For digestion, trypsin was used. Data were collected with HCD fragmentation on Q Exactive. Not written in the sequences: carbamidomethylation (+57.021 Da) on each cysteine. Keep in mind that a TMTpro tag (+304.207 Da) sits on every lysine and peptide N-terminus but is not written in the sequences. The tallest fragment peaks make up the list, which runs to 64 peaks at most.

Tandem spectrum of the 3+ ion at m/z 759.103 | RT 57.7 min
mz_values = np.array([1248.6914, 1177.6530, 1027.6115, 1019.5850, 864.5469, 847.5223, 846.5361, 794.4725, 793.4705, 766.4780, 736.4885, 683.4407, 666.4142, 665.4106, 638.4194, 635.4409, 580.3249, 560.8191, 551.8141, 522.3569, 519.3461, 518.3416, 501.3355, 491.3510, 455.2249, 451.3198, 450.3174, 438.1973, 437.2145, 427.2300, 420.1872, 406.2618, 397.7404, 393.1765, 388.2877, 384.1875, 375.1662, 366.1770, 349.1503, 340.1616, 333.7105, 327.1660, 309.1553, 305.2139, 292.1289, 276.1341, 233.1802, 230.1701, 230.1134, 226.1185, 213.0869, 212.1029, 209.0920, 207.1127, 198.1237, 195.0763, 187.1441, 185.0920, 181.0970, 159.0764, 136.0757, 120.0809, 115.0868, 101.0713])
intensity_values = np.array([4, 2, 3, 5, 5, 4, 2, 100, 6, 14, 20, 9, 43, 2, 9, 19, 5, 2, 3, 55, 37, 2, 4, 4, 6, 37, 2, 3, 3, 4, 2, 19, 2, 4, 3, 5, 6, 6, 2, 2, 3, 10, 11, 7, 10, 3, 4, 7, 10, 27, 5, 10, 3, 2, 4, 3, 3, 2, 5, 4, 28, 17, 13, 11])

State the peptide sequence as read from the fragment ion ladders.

The precursor ion at m/z 759.103 carries charge 3+, so its neutral mass is 2274.287 Da.

From the C-terminus, the y series, with water plus one proton (19.018) as its origin:
y1 451.3198: +432.3020 = K(+304.21)
y2 522.3569: +71.0371 = A
y3 635.4409: +113.0840 = L/I
y4 736.4885: +101.0476 = T
y5 864.5469: +128.0584 = Q
y6 1027.6115: +163.0646 = Y
Last y ion to whole peptide (MH+): 1247.68 = a gap (residues unknown)

b series, N-terminal end first, starting from the mass of a proton (1.007):
b1 406.2618: +405.2545 = T with the terminal +304.21
b2 519.3461: +113.0843 = L/I
b3 666.4142: +147.0681 = F
b4 794.4725: +128.0583 = Q
b6 1019.5850: +225.1125 = a gap consistent with P + Q
b8 1177.6530: +158.0680 = a gap consistent with A + S, or G + T
b9 1248.6914: +71.0384 = A

Combined: TLFQ<gap 225.1125><gap 158.0680>AYQTLAK. These steps give only the mass of each gap. Mass does not tell L from I, so L stands for either.

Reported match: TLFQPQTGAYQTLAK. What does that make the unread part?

225.1125: PQ, 225.111 by calculation
158.0680: TG, 158.069 by calculation
Its calculated mass is 2274.287 Da, and the precursor gives 2274.287.

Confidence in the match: confident, 99%
Explained peaks:
794.4725	b4+
522.3569	y2+
666.4142	b3+
519.3461	b2+
451.3198	y1+
136.0757	Imm-Y
226.1185	int. QP
736.4885	y4+
635.4409	y3+
406.2618	b1+
120.0809	Imm-F
766.4780	a4+
101.0713	Imm-Q
309.1553	int. PQT-H2O
292.1289	int. YQ
327.1660	int. PQT
230.1134	int. QT
212.1029	int. QT-H2O
638.4194	a3+
305.2139	whole tag
375.1662	int. YQT-H2O
455.2249	int. QPQT
864.5469	y5+
1019.5850	b6+
384.1875	int. PQTG
393.1765	int. YQT
198.1237	int. QP-CO
847.5223	y5-NH3+
1248.6914	b9+
159.0764	int. TG
501.3355	b2-H2O+
491.3510	a2+
276.1341	int. FQ
1027.6115	y6+
420.1872	int. GAYQ
1177.6530	b8+
846.5361	y5-H2O+